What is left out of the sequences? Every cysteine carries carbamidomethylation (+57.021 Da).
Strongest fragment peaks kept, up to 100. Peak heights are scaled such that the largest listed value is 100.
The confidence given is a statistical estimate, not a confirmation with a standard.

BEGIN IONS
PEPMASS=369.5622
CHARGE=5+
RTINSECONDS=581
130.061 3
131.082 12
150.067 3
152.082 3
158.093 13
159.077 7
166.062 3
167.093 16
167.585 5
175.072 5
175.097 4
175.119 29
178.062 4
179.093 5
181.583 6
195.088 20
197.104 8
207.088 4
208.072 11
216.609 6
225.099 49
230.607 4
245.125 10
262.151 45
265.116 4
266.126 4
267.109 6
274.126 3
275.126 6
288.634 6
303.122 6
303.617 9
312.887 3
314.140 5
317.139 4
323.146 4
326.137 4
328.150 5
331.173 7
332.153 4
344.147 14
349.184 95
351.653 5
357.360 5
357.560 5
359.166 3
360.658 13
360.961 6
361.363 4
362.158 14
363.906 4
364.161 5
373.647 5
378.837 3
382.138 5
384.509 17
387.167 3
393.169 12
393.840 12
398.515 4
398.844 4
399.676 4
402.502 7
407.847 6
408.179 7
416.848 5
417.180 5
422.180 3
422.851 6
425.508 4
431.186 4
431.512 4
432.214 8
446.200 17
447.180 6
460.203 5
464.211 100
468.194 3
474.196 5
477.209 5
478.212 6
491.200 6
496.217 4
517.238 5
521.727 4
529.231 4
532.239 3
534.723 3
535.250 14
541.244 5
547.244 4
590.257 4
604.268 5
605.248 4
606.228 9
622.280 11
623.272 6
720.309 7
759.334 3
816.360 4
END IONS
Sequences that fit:
* SHHEDR[Deamidated]AGHGHSADSSR, probability 85%
* SHHEDRAGHGHSADSSR via the M+1 peak, probability 5%
Deamidation and a 13C precursor both add about 1 Da.
Modifications: citrullination on R6 | Elemental formula: C71H106N30O29 | Precursor error: +0.2 ppm | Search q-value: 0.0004 | From protein: Filaggrin (FLG, P20930) | Neutral mass: 1842.775 Da
Assigned peaks for the leading candidate:
* 464.211 = y4
* 349.184 = y3
* 225.099 = b2
* 262.151 = y2
* 175.119 = y1
* 195.088 = GH internal
* 446.200 = y4-H2O
* 167.093 = GH-CO internal
* 362.158 = b3
* 535.250 = y5
* 344.147 = b3-H2O
* 158.093 = y1-NH3
* 131.082 = SA-CO internal
* 622.280 = y6
* 245.125 = y2-NH3
* 606.228 = b5
* 303.617 = b5²⁺
* 197.104 = a2
* 408.179 = b11³⁺
* 159.077 = SA internal
* 331.173 = y3-H2O
* 491.200 = b4
* 267.109 = HE internal
* 181.583 = b3²⁺
* 275.126 = HH internal
* 447.180 = y4-NH3
* 373.647 = b6-NH3²⁺
* 477.209 = y9²⁺
* 517.238 = y5-H2O
* 541.244 = y11²⁺
* 604.268 = y6-H2O
* 175.072 = SS internal
* 382.138 = HED internal
* 266.126 = AGH internal
* 816.360 = y8
* 332.153 = y3-NH3
* 175.097 = y3²⁺
* 399.676 = y8-H2O²⁺
* 323.146 = AGHG internal
* 605.248 = y6-NH3
* 207.088 = b2-H2O
* 534.723 = b10-NH3²⁺
* 532.239 = y11-H2O²⁺
* 759.334 = y7

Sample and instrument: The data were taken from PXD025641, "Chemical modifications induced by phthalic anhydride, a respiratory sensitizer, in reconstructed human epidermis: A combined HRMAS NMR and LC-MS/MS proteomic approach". The specimen is from Homo sapiens. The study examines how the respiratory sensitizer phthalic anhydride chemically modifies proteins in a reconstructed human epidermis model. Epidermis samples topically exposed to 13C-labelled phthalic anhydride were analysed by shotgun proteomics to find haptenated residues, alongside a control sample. Sample conditions: material: reconstructed human epidermis; treatment: phthalic anhydride (13C). The peptides result from digestion with trypsin. The measurements were made on Q Exactive HF.